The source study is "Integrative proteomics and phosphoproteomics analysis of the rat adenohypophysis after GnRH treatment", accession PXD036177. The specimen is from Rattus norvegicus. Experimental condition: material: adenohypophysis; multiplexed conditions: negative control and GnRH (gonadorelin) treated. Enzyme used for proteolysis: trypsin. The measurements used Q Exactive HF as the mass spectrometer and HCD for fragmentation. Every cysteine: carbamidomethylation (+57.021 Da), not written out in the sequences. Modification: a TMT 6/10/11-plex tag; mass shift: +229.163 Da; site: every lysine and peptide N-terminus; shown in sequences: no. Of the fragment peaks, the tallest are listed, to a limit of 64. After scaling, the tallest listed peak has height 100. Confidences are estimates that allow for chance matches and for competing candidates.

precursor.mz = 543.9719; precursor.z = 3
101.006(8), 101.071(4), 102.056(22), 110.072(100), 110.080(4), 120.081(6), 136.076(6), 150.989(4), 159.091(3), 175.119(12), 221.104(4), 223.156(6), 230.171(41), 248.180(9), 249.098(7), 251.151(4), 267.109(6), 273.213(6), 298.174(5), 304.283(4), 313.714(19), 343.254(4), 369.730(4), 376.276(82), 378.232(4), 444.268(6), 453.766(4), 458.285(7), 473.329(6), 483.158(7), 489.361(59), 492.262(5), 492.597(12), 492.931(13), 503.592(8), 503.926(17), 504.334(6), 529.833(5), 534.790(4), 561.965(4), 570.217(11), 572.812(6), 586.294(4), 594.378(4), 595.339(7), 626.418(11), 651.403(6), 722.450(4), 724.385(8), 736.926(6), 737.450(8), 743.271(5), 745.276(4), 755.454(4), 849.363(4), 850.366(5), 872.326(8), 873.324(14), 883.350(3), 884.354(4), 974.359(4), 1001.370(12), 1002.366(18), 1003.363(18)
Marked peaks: 376.276 [y1], 504.334 [y2], 651.403 [y3], 453.766 [y6^2], 343.254 [b1], 458.285 [b2], 595.339 [b3], 298.174 [b3^2], 724.385 [b4], 101.071 [imm. Q], 102.056 [imm. E], 110.072 [imm. H], 120.081 [imm. F], 230.171 [intact tag]
Match: IDHEPSAFQK
Match probability: 99%
Other possibilities: none in contention
PTMs: only the fixed ones
Calculated monoisotopic mass: 1628.8928 Da
Matched intensity: 42%
Cleavages seen: 7 of 9
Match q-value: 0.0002
Stretches of unproven order: P5-A7